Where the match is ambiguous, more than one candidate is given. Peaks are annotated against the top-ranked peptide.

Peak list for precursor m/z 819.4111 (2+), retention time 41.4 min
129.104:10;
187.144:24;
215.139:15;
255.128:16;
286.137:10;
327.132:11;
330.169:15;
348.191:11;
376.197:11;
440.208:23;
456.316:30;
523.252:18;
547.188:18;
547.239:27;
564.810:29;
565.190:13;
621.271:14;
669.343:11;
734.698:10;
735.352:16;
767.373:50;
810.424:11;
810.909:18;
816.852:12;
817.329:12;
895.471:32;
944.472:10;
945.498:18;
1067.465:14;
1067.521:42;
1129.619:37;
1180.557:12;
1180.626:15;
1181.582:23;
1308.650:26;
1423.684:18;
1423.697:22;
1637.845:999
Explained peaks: 523.25: y5+ | 767.37: y7+ +PF | 895.47: y8+ +K | 1067.52: y10+ +GD | 1308.65: y13+ +GAL | 1423.68: y14+ +D | 215.14: b2+ +TL | 330.17: b3+ +D | 129.10: y1-H2O+ | 440.21: b5-H2O+ | 187.14: a2+ | 810.91: prec-NH3++
Peptide candidates:
1) TLDGALGDKPFFGGDK | 90%
Chemical formula: C74H112N18O24 | Calculated monoisotopic mass: 1636.8097 Da | Bond coverage: 6 of 15 | Precursor neutral mass: 1636.808 Da | Order not fixed by the main ion series: T1-L2, G4-L6, G7-D8, P10-F11, F12-K16

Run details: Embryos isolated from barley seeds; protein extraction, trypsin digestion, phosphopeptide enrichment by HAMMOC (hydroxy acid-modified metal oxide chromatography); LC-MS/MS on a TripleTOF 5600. Experimental condition: organism: Hordeum vulgare; material: seed embryo; extract: phosphopeptide enrichment (HAMMOC). Proteins were subjected to digestion with trypsin. Mass spectrometer: TripleTOF 5600.